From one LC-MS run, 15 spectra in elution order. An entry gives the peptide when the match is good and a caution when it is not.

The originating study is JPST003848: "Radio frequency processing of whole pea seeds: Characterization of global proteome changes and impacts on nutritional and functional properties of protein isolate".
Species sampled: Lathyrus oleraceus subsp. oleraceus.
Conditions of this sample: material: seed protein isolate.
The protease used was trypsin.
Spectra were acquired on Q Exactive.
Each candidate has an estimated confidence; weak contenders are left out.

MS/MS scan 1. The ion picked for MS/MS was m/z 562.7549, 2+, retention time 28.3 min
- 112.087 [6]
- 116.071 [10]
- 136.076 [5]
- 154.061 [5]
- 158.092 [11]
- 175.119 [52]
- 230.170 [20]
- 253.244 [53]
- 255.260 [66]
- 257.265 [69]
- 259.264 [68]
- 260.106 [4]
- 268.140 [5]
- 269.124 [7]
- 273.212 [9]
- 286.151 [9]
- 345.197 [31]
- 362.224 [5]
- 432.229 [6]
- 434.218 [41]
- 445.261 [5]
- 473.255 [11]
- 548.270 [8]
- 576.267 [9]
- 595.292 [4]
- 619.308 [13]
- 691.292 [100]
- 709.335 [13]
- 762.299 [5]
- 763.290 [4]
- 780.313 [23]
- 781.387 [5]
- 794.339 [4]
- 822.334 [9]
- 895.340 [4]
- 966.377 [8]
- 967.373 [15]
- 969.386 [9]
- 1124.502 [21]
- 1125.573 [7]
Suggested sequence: [+229.1629]-DQCDMQR - probable
From protein: p54 protein (p54, O49927)
Fragment annotation: 175.12 is y1+, 434.22 is y3+, 780.31 is y6+, 345.20 is b1+, 473.26 is b2+, 576.27 is b3+, 691.29 is b4+, 822.33 is b5+, 158.09 is y1-NH3+, 286.15 is y2-NH3+, 762.30 is y6-H2O+, 763.29 is y6-NH3+, 445.26 is a2+, 548.27 is a3+, 794.34 is a5+, 1124.50 is p+, 260.11 is int(MQ), 112.09 is R-NH3 immonium, 230.17 is whole tag

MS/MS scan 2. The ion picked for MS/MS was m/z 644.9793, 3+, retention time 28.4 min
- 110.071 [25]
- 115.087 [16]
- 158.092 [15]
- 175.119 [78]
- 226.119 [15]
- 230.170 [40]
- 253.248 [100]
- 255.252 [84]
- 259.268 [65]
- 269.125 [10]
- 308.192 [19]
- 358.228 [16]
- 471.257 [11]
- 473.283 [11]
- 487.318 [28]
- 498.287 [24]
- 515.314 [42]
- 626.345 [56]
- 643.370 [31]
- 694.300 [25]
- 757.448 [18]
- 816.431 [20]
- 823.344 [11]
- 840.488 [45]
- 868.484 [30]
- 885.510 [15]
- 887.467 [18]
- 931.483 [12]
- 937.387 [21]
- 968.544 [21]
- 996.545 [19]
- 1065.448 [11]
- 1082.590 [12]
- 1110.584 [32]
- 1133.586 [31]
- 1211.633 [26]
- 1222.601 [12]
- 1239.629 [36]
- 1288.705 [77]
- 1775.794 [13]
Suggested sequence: [+229.1629]-REQPQQNEC[+45.9877]QLER - probable
Fragment annotation: 175.12 is y1+, 694.30 is y5+, 823.34 is y6+, 937.39 is y7+, 1065.45 is y8+, 515.31 is b2+, 643.37 is b3+, 868.48 is b5+, 996.55 is b6+, 1110.58 is b7+, 1239.63 is b8+, 158.09 is y1-NH3+, 498.29 is b2-NH3+, 626.35 is b3-NH3+, 1222.60 is b8-NH3+, 487.32 is a2+, 840.49 is a5+, 968.54 is a6+, 1082.59 is a7+, 1211.63 is a8+, 230.17 is whole tag

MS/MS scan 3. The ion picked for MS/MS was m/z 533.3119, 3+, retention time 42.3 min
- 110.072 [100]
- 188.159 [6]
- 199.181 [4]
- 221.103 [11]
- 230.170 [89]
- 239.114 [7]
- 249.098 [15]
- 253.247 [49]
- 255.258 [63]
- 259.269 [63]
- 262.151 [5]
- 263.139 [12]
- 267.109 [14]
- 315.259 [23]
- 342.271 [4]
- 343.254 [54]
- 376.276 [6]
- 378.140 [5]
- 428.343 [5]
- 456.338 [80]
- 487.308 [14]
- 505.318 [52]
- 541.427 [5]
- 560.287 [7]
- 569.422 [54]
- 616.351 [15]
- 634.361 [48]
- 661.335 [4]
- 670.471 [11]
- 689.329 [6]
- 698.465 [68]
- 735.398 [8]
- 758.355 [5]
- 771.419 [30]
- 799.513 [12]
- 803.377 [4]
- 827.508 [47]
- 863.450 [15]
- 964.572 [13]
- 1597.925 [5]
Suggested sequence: (tmt)-ILLEEHEK(tmt)E - confident
Formula: C66[13C]8H122N14[15N]2O22
Theoretical neutral mass: 1596.9129 Da
Peptide ends: one end was not made by the enzyme
Fragment annotation: 505.32 is y2+, 634.36 is y3+, 771.42 is y4+, 343.25 is b1+, 456.34 is b2+, 569.42 is b3+, 698.47 is b4+, 827.51 is b5+, 964.57 is b6+, 487.31 is y2-H2O+, 616.35 is y3-H2O+, 315.26 is a1+, 428.34 is a2+, 541.43 is a3+, 670.47 is a4+, 799.51 is a5+, 1597.93 is p+, 239.11 is int(EH-CO), 249.10 is int(EH-H2O), 267.11 is int(EH), 110.07 is H immonium, 230.17 is whole tag

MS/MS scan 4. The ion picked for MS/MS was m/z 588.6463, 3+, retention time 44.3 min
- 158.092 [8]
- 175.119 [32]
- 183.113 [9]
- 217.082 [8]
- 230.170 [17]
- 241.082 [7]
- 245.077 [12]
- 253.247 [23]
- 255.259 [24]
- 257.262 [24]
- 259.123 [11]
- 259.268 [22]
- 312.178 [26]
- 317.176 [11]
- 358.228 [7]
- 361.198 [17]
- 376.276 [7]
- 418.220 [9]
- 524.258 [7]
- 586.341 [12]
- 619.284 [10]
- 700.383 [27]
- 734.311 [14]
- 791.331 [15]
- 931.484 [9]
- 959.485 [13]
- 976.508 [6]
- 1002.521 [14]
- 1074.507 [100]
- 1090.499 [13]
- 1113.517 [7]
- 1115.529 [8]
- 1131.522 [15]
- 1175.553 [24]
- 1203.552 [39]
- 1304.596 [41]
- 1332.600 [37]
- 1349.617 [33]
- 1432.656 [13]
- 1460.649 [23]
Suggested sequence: (tmt)-QLDNINALEPDHR - confident
Formula: C72[13C]4H123N22[15N]O25
Theoretical neutral mass: 1762.9165 Da
Peptide ends: one end was not made by the enzyme
Fragment annotation: 175.12 is y1+, 312.18 is y2+, 524.26 is y4+, 358.23 is b1+, 586.34 is b3+, 700.38 is b4+, 158.09 is y1-NH3+, 230.17 is whole tag

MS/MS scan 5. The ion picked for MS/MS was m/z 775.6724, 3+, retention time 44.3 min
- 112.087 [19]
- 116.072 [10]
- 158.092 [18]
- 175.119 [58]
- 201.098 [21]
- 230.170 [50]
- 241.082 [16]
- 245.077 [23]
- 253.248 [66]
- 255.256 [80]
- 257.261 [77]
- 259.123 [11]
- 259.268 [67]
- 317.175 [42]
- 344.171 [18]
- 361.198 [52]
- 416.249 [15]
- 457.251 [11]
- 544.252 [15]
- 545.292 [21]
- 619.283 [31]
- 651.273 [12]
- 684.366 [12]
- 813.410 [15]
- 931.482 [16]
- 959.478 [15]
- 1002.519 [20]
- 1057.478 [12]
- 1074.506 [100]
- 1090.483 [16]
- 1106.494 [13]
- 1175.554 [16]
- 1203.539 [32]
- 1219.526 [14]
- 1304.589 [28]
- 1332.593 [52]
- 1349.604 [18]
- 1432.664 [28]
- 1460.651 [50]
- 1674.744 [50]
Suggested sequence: unidentified

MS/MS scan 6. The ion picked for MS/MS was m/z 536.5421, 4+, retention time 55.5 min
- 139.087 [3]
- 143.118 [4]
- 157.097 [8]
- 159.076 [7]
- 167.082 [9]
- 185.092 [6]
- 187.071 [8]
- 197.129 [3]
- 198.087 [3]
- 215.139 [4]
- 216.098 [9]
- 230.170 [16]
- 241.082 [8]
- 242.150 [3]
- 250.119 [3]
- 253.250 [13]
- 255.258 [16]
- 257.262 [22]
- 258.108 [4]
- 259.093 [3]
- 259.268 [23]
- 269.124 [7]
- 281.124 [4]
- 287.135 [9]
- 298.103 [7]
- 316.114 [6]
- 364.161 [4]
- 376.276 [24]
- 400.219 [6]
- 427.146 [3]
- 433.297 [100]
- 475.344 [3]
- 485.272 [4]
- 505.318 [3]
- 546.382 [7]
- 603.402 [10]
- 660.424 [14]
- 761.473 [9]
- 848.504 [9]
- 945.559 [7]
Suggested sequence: ASQLQEGEEILPSTGGIGK(tmt) - confident
Formula: C89[13C]4H156N23[15N]O33
Theoretical neutral mass: 2142.1371 Da
Fragment annotation: 376.28 is y1+, 433.30 is y2+, 546.38 is y3+, 603.40 is y4+, 660.42 is y5+, 761.47 is y6+, 848.50 is y7+, 945.56 is y8+, 159.08 is b2+, 287.14 is b3+, 400.22 is b4+, 269.12 is b3-H2O+, 157.10 is int(PS-CO), 167.08 is int(PS-H2O), 185.09 is int(PS), 187.07 is int(EG), 198.09 is int(SQ-H2O), 216.10 is int(SQ), 241.08 is int(EE-H2O), 242.15 is int(QL), 258.11 is int(QE), 259.09 is int(EE), 298.10 is int(EGE-H2O), 316.11 is int(EGE), 230.17 is whole tag

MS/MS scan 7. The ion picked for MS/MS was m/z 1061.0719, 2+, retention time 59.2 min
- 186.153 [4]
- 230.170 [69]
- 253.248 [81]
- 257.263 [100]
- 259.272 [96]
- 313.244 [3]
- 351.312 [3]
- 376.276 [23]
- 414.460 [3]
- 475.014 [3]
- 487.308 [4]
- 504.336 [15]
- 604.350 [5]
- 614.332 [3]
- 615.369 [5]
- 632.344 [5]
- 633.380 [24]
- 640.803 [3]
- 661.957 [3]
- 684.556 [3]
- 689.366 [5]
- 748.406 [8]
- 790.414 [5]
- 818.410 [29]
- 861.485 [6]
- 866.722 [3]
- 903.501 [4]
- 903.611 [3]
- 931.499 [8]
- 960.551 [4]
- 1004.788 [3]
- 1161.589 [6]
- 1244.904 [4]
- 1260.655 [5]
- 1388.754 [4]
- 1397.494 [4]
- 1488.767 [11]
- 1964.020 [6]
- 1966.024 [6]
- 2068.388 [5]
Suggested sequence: (tmt)-SSK(succ)GELETVLDEQK(tmt) - probable
Formula: C85[13C]8H155N19[15N]2O34
Theoretical neutral mass: 2120.1254 Da
From protein: p54 protein (p54, O49927)
Fragment annotation: 376.28 is y1+, 504.34 is y2+, 633.38 is y3+, 748.41 is y4+, 861.49 is y5+, 960.55 is y6+, 632.34 is b3+, 689.37 is b4+, 818.41 is b5+, 931.50 is b6+, 1161.59 is b8+, 1260.66 is b9+, 1488.77 is b11+, 487.31 is y2-NH3+, 615.37 is y3-H2O+, 614.33 is b3-H2O+, 604.35 is a3+, 790.41 is a5+, 903.50 is a6+, 230.17 is whole tag

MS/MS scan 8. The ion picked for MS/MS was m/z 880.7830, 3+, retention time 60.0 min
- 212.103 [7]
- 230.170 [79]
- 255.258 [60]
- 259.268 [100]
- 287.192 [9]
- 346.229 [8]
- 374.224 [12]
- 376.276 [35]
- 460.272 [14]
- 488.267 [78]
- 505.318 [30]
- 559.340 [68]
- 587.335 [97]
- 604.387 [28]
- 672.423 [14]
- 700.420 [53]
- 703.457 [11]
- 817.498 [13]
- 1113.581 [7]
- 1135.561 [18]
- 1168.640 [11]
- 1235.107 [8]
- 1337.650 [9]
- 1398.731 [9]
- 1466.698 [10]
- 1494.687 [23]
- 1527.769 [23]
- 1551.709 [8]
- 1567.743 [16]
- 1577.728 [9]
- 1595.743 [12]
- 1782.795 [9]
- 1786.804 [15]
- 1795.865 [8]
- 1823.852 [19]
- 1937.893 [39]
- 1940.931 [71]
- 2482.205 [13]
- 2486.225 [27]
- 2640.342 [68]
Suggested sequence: (tmt)-GSNVIPNSDETETVENVVEK(tmt), carrying a sodium ion in place of a proton (+21.982 Da) at an undetermined site - probable
From protein: Seed biotin-containing protein SBP65 (KIW84_057599, A0A9D4X1H4)
Fragment annotation: 376.28 is y1+, 505.32 is y2+, 604.39 is y3+, 703.46 is y4+, 817.50 is y5+, 1398.73 is y10+, 1527.77 is y11+, 1940.93 is y15+, 287.19 is b1+, 374.22 is b2+, 488.27 is b3+, 587.34 is b4+, 700.42 is b5+, 1113.58 is b9+, 1494.69 is b12+, 1595.74 is b13+, 1823.85 is b15+, 1937.89 is b16+, 1577.73 is b13-H2O+, 346.23 is a2+, 460.27 is a3+, 559.34 is a4+, 672.42 is a5+, 1466.70 is a12+, 1567.74 is a13+, 1795.87 is a15+, 2640.34 is p+, 212.10 is int(PN), 230.17 is whole tag

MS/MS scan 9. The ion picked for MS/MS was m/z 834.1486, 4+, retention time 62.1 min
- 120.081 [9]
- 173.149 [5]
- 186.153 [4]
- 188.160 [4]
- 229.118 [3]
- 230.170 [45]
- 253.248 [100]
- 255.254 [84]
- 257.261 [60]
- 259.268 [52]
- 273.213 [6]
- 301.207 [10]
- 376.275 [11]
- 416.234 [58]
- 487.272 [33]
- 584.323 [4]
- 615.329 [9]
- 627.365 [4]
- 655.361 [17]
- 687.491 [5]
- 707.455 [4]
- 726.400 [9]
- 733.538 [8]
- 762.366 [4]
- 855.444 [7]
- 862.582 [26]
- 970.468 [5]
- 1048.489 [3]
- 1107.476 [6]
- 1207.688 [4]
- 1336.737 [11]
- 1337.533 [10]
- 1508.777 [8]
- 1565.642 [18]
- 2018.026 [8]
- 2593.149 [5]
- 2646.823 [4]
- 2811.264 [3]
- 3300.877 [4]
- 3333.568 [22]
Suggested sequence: (tmt)-ADAPAAEDDDDLDLFGDETEDEK(tmt)K(tmt) with a sodium ion in place of a proton (+21.982 Da); the site is not settled - probable
From protein: Translation elongation factor EF1B beta/delta subunit guanine nucleotide exchange domain-containing protein (KIW84_020638, A0A9D4Y628)
Fragment annotation: 376.28 is y1+, 733.54 is y2+, 862.58 is y3+, 1207.69 is y6+, 1336.74 is y7+, 1508.78 is y9+, 301.21 is b1+, 416.23 is b2+, 487.27 is b3+, 584.32 is b4+, 655.36 is b5+, 726.40 is b6+, 855.44 is b7+, 970.47 is b8+, 1107.48 is b9+, 1337.53 is b11+, 1565.64 is b13+, 273.21 is a1+, 627.37 is a5+, 3333.57 is p+, 120.08 is F immonium, 230.17 is whole tag

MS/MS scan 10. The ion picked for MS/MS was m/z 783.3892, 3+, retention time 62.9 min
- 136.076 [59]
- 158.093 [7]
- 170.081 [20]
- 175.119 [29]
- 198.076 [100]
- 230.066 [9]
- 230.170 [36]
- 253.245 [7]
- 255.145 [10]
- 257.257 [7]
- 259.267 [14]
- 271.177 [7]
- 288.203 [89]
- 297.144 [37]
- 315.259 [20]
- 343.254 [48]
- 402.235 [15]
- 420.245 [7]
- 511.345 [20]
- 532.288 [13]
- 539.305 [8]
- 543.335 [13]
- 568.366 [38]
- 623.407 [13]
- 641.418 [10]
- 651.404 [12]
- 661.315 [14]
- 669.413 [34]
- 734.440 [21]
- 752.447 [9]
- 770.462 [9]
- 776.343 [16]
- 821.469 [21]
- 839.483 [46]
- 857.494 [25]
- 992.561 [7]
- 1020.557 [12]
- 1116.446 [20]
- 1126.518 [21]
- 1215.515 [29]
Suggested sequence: (tmt)-IPAGTTSYLVN(-nh3)QDDEEDLR - possible / (tmt)-IPAGTTSYLVNQ(-nh3)DDEEDLR - unlikely / (tmt)-LPAGTTSYLVNQ(-nh3)DDEEDLR - unlikely
Fragment annotation for the first candidate: 175.12 is y1+, 288.20 is y2+, 661.32 is y5+, 776.34 is y6+, 1116.45 is y9+, 1215.52 is y10+, 343.25 is b1+, 511.35 is b3+, 568.37 is b4+, 669.41 is b5+, 770.46 is b6+, 857.49 is b7+, 1020.56 is b8+, 158.09 is y1-NH3+, 271.18 is y2-NH3+, 651.40 is b5-H2O+, 752.45 is b6-H2O+, 839.48 is b7-H2O+, 315.26 is a1+, 641.42 is a5+, 992.56 is a8+, 136.08 is Y immonium, 230.17 is whole tag

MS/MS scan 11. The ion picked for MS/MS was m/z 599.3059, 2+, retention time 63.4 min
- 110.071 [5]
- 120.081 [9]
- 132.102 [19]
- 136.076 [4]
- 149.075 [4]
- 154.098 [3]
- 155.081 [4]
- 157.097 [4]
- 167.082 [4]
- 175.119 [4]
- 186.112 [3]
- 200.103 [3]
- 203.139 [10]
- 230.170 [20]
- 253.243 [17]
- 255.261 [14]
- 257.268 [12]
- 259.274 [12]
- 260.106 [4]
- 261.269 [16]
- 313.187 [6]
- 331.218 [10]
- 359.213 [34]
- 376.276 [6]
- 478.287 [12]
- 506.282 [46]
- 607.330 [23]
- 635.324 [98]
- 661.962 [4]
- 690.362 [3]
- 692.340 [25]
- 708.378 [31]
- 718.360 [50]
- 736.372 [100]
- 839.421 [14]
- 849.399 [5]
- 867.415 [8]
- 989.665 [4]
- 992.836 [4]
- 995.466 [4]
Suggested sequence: (tmt)-EFETMQAL - confident
Formula: C50[13C]4H85N10[15N]O17S
Theoretical neutral mass: 1196.5950 Da
From protein: Hyaluronan/mRNA-binding protein domain-containing protein (KIW84_033284, A0A9D4XWH1)
Peptide ends: one end was not made by the enzyme
Fragment annotation: 132.10 is y1+, 203.14 is y2+, 359.21 is b1+, 506.28 is b2+, 635.32 is b3+, 736.37 is b4+, 867.42 is b5+, 995.47 is b6+, 313.19 is y3-H2O+, 718.36 is b4-H2O+, 849.40 is b5-H2O+, 331.22 is a1+, 478.29 is a2+, 607.33 is a3+, 708.38 is a4+, 839.42 is a5+, 200.10 is int(QA), 260.11 is int(MQ), 120.08 is F immonium, 230.17 is whole tag

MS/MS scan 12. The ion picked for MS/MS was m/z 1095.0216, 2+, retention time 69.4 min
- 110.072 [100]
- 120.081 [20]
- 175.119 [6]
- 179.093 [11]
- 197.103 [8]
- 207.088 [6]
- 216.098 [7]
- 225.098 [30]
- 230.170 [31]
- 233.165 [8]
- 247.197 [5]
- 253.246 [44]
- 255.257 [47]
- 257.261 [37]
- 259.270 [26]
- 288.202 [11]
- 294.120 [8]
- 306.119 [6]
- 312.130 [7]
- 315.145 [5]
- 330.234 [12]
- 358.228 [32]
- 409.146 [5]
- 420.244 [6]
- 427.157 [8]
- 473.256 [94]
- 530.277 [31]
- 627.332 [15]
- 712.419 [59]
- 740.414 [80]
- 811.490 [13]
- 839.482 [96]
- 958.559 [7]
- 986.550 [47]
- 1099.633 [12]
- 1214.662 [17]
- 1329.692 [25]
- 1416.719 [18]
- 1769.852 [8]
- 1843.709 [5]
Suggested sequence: (tmt)-QDGPIVFIDDSHSESQW - confident
Formula: C94[13C]4H142N23[15N]O33
Theoretical neutral mass: 2188.0276 Da
From protein: Cupin type-1 domain-containing protein (KIW84_076090, A0A9D4VX01)
Peptide ends: one end was not made by the enzyme
Fragment annotation: 358.23 is b1+, 473.26 is b2+, 530.28 is b3+, 627.33 is b4+, 740.41 is b5+, 839.48 is b6+, 986.55 is b7+, 1099.63 is b8+, 1214.66 is b9+, 1329.69 is b10+, 1416.72 is b11+, 1769.85 is b14+, 315.15 is y2-H2O+, 330.23 is a1+, 712.42 is a5+, 811.49 is a6+, 958.56 is a7+, 197.10 is int(SH-CO), 207.09 is int(SH-H2O), 216.10 is int(SQ), 225.10 is int(SH), 294.12 is int(SHS-H2O), 312.13 is int(SHS), 427.16 is int(DSHS), 110.07 is H immonium, 120.08 is F immonium, 230.17 is whole tag

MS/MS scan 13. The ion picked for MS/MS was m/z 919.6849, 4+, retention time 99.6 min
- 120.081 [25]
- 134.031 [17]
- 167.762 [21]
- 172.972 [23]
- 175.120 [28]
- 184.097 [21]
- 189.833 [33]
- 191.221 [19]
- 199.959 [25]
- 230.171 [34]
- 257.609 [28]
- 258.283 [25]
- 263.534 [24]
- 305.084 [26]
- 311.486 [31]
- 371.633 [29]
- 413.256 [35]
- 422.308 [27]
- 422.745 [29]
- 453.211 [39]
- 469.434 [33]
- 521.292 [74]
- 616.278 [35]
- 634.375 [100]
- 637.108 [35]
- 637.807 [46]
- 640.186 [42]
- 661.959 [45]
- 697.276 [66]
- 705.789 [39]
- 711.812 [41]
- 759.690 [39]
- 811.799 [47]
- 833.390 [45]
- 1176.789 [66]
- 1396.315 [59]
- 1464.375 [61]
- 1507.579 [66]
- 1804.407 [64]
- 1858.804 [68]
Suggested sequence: (tmt)-YQLPNEDLDSLISVTTDEDLENMIDEYDR isolated at M+1 - possible / (tmt)-YQLPNEDLDALITVTTDEDVENM(ox)IDEYDR isolated at M+1 - unlikely
Another sequence also explains some of the peaks.
Fragment annotation for the first candidate: 175.12 is y1+, 453.21 is y3+, 697.28 is y5+, 521.29 is b2+, 634.38 is b3+, 230.17 is whole tag

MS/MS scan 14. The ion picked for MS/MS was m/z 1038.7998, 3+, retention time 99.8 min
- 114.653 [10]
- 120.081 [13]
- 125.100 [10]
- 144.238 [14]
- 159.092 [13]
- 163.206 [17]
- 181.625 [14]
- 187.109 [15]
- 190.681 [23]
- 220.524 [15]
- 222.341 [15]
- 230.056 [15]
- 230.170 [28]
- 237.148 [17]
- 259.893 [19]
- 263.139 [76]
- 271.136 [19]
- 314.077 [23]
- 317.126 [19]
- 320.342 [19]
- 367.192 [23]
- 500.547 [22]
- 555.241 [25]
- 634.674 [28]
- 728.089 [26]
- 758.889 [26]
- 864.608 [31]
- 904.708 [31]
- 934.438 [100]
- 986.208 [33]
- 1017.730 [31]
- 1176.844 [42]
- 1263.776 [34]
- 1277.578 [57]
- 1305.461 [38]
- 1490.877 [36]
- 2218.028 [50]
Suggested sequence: (tmt)-LSMEEDVEDVSN(deam)GSAEVWDESLEAPF - possible
Fragment annotation: 263.14 is y2+, 934.44 is b6+, 1277.58 is b9+, 120.08 is F immonium, 159.09 is W immonium, 230.17 is whole tag

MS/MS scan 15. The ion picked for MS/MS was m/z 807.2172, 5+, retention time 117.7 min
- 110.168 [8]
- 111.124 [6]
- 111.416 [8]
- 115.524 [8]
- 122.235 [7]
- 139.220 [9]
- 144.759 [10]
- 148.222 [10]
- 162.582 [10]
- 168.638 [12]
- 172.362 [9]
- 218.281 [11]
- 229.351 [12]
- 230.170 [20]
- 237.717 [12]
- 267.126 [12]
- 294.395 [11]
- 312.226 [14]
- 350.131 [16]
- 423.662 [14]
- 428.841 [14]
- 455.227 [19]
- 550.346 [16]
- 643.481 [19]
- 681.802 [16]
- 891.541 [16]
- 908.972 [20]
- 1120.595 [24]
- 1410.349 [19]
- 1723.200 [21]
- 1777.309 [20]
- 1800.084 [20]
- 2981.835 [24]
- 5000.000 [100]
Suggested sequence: (tmt)-HYGGYVTIDESHGK(tmt)NLYYYFVQSEGDSSK(tmt) isolated at M+1 - possible
Fragment annotation: 550.35 is y3+, 1120.60 is b8+, 230.17 is whole tag